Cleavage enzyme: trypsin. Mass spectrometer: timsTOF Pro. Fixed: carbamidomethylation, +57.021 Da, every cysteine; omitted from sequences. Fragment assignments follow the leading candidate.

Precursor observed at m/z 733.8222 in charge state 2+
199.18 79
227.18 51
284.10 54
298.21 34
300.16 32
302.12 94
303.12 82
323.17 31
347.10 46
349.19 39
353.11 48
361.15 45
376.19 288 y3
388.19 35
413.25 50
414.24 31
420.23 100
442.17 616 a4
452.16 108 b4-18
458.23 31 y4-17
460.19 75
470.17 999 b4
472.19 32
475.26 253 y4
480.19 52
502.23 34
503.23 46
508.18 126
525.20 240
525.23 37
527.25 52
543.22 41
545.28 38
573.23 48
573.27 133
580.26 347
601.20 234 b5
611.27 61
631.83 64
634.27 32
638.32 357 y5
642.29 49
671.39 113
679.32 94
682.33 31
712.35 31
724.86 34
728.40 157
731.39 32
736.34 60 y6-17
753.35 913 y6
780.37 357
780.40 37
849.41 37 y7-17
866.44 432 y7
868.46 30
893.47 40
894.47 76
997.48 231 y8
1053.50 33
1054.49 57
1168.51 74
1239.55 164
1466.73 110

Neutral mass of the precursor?
The m/z less the proton mass (1.00728), all multiplied by 2, is 1465.630 Da.

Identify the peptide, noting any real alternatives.
#1 (-17.03)-QGDWMIDYVSNR - 0.99
Another precursor seems to contribute: LLADCITVCAAMK, charge 2, m/z 733.36; its peaks: b2 227.18, b3 298.21, y3 349.19, y4 420.23, b5 573.27, y6 679.32, y7 780.37, y10 1168.51, y11 1239.55